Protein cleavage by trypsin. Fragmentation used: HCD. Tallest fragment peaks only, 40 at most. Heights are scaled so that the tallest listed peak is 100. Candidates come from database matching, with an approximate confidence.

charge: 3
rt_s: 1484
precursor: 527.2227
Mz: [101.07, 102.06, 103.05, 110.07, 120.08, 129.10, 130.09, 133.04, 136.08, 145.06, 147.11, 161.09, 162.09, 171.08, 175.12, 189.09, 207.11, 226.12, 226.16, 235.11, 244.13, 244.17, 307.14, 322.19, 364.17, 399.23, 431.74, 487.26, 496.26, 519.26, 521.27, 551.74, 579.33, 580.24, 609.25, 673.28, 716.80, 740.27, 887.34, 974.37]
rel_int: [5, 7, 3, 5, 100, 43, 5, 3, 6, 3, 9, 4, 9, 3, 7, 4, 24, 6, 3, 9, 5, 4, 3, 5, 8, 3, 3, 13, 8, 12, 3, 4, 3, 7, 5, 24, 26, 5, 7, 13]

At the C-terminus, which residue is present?
It is lysine (K).

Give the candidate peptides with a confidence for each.
FSGADKSFC(+57.02)SEGC(+57.02)K (confident)

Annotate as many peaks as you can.
| m/z | ion |
|---|---|
| 147.11 | y(1) |
| 307.14 | y(2) |
| 364.17 | y(3) |
| 580.24 | y(5) |
| 740.27 | y(6) |
| 887.34 | y(7) |
| 974.37 | y(8) |
| 551.74 | y(9)++ |
| 609.25 | y(10)++ |
| 673.28 | y(12)++ |
| 716.80 | y(13)++ |
| 235.11 | b(2) |
| 129.10 | y(1)-H2O |
| 130.09 | y(1)-NH3 |
| 207.11 | a(2) |
| 145.06 | internal-SG |
| 244.13 | internal-DK |
| 102.06 | Imm-E |
| 120.08 | Imm-F |
| 133.04 | Imm-C(cam) |

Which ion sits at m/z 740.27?
Peak at m/z 740.27, assigned y(6): the last 6 residues (CSEGCK), charge 1+.